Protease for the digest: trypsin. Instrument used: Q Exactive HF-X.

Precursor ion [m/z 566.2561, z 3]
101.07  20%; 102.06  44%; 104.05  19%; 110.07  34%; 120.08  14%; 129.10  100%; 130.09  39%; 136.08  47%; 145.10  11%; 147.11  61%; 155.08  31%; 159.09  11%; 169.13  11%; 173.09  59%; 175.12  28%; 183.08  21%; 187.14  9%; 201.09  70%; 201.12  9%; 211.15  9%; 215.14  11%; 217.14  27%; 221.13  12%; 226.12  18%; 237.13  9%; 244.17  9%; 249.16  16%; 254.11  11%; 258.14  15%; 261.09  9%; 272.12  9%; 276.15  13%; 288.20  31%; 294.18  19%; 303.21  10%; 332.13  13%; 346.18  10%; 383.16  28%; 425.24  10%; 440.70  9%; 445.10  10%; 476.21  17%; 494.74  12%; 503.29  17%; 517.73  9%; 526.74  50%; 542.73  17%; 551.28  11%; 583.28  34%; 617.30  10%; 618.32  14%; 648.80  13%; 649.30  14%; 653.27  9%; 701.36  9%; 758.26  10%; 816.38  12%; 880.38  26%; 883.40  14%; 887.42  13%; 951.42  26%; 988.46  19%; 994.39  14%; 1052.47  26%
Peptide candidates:
#1 EAAEMLTADM[Oxidation]DAERK (confidence 0.99)
Mods: oxidation on M10
Calculated mass: 1695.7444 Da
Error: +1.2 ppm
Intensity explained: 64%
Backbone bonds with an ion: 11 of 14
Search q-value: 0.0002
Matched peaks: a1+ 102.06, Imm-M 104.05, y1-H2O+ 129.10, y1-NH3+ 130.09, y1+ 147.11, a2+ 173.09, b2-H2O+ 183.08, internal LT-CO 187.14, b2+ 201.09, internal LT 215.14, b3-H2O+ 254.11, internal EM 261.09, b3+ 272.12, y2+ 303.21, internal AEM 332.13, internal MLT 346.18, b4-H2O+ 383.16, y7++ 440.70, y8++ 476.21, y9-CH4SO++ 494.74, y4+ 503.29, y9-H2O++ 517.73, y9++ 526.74, y10-CH4SO++ 551.28, y10++ 583.28, y5+ 618.32, y11++ 648.80, y11++ iso1 649.30, y6-CH4SO+ 701.36, y7-CH4SO+ 816.38, y7+ 880.38, y8-CH4SO+ 887.42, y8+ 951.42, y9-CH4SO+ 988.46, y9+ 1052.47